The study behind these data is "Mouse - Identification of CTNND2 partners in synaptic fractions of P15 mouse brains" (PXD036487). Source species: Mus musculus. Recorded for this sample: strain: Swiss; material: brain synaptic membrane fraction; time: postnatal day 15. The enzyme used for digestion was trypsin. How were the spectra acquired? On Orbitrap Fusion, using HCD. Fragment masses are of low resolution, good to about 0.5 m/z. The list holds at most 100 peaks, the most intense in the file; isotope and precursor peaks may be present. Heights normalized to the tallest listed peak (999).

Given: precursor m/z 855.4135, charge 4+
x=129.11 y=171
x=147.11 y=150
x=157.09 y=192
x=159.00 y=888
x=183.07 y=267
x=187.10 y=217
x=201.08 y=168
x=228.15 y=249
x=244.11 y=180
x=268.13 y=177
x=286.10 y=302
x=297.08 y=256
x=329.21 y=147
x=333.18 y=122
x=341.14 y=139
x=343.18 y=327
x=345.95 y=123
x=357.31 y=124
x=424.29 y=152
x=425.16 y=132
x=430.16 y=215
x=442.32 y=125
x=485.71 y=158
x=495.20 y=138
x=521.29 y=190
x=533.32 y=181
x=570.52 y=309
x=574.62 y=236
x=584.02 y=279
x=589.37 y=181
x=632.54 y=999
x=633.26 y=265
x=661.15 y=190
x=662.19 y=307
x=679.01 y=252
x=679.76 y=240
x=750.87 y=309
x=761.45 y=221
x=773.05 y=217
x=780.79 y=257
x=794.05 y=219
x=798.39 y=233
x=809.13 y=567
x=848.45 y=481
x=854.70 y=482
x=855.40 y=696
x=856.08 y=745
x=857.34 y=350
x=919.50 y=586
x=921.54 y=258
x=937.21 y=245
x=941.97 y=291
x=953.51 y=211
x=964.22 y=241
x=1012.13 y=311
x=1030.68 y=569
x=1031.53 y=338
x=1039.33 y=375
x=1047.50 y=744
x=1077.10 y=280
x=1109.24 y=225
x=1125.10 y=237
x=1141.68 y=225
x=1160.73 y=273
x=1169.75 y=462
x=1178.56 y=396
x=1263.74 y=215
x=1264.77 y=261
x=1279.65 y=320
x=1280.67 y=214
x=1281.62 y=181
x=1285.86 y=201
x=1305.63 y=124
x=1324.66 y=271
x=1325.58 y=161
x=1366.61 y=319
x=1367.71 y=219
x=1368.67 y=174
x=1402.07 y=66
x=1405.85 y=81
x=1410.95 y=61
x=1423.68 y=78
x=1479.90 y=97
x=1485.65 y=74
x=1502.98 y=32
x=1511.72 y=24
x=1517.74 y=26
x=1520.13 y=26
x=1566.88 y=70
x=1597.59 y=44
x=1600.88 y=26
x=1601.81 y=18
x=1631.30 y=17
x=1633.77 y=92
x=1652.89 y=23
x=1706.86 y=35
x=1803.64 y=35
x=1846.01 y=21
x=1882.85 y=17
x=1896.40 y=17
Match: ADPTASCTSYQSLASSGSKPLTSPAPDSPEQIPK
Probability: 99%
PTMs: none | Calculated mass: 3417.6246 Da | Share of listed intensity explained: 22% | Cleavages seen: 13 of 33 | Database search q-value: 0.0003 | From protein: Rho family-interacting cell polarization regulator 1 (Ripor1, Q68FE6) | Position in protein: 721-754 | Taxon: Mus musculus | Order not fixed by the main ion series: A1-D2, P3-T4, A5-L13, S15-P20, A25-D27, S28-Q31
Peak identities:
y1-H2O 129.11
y1 147.11
a2 159.00
b2 187.10
y2 244.11
y3 357.31
y12++ 633.26
y7 798.39
y20++ 1012.13
y21++ 1047.50
b24-H2O++ or y11-H2O 1160.73
b24++ 1169.75
y11 1178.56
y13 1366.61
y13 iso1 1367.71
y14 1479.90
y30++ 1517.74